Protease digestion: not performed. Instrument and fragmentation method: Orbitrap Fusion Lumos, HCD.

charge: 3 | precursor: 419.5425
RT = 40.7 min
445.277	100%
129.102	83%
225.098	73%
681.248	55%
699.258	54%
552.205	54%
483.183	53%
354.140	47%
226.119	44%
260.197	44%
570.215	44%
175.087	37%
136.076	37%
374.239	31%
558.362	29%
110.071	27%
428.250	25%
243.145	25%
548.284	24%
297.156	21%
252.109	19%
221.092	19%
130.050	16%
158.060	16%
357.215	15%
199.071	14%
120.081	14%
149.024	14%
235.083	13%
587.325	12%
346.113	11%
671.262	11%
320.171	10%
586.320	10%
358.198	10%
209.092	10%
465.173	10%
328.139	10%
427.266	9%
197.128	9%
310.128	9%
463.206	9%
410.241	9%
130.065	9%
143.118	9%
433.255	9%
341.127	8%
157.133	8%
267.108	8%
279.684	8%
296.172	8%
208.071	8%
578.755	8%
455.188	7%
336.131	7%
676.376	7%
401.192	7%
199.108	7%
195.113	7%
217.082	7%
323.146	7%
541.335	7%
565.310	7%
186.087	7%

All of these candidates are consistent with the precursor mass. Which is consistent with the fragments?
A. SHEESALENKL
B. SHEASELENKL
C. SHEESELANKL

SHEESELANKL, candidate C.

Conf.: firm, 99%
Peak annotations: 445.277 y_4 | 225.098 b_2 | 681.248 b_6-H2O | 699.258 b_6 | 552.205 b_5-H2O | 483.183 b_4 | 354.140 b_3 | 260.197 y_2 | 570.215 b_5 | 374.239 y_3 | 558.362 y_5 | 110.071 imm H | 428.250 y_4-NH3 | 243.145 int(NK) | 357.215 y_3-NH3 | 199.071 int(ES-H2O) | 671.262 a_6 | 465.173 b_4-H2O | 427.266 y_4-H2O | 341.127 b_6-H2O++ | 267.108 int(HE) | 279.684 y_5++ | 455.188 a_4 | 336.131 b_3-H2O | 217.082 int(ES) | 541.335 y_5-NH3 | 186.087 int(AN)